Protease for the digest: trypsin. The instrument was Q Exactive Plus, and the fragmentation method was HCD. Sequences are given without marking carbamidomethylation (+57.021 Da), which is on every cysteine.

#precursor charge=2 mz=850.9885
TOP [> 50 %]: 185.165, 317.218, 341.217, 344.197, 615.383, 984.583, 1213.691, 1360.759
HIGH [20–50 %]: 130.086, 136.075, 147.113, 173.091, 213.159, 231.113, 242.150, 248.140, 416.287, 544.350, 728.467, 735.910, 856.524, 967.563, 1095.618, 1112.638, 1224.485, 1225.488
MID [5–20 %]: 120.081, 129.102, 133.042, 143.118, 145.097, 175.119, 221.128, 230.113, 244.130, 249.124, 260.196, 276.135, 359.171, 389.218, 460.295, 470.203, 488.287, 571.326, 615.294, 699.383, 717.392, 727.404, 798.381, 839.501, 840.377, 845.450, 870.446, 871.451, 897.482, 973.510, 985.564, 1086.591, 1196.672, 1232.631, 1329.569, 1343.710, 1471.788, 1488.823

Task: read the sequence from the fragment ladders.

Precursor at m/z 850.9885 and 2+, hence neutral mass 1699.962 Da.

For the y series, read from the C-terminus and start from water plus a proton (19.018):
y1 147.113: +128.095 = K
y2 260.196: +113.083 = L/I
y3 317.218: +57.022 = G
y4 416.287: +99.069 = V
y5 544.350: +128.063 = Q
y6 615.383: +71.033 = A
y7 728.467: +113.084 = L/I
y8 856.524: +128.057 = Q
y9 984.583: +128.059 = Q
y10 1112.638: +128.055 = Q
y11 1213.691: +101.053 = T
y12 1360.759: +147.068 = F
y13 1488.823: +128.064 = Q
From the final y ion to the whole peptide (MH+): 212.15 = possibly L/I + V

The b-ion series, read from the N-terminus, with a start of 1.007 (one proton):
b2 213.159: +212.152 = possibly L/I + V
b3 341.217: +128.058 = Q
b4 488.287: +147.070 = F
b6 717.392: +229.105 = possibly Q + T
b7 845.450: +128.058 = Q
b8 973.510: +128.060 = Q
b9 1086.591: +113.081 = L/I

Reading, N- to C-terminus: <212.152>QFTQQQLAQVGLK (unresolved stretches are given as masses). I and L are not distinguished.

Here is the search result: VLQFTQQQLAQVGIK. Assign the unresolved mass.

VL accounts for the 212.152 gap (calc. 212.152).
The peptide's calculated mass is 1699.962 Da.

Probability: 0.99
Ion assignments:
120.08,F immonium
129.10,y1-H2O
130.09,y1-NH3
147.11,y1
185.17,a2
213.16,b2
221.13,internal FT-CO
230.11,internal TQ
231.11,internal FT-H2O
242.15,internal LQ
248.14,internal QF-CO
249.12,internal FT
260.20,y2
276.14,internal QF
317.22,y3
341.22,b3
389.22,internal LQF
416.29,y4
460.30,a4
488.29,b4
544.35,y5
571.33,b5-H2O
615.38,y6
699.38,b6-H2O
717.39,b6
728.47,y7
735.91,y13-H2O 2+
839.50,y8-NH3
845.45,b7
856.52,y8
967.56,y9-NH3
973.51,b8
984.58,y9
1086.59,b9
1095.62,y10-NH3
1112.64,y10
1196.67,y11-NH3
1213.69,y11
1360.76,y12
1471.79,y13-NH3
1488.82,y13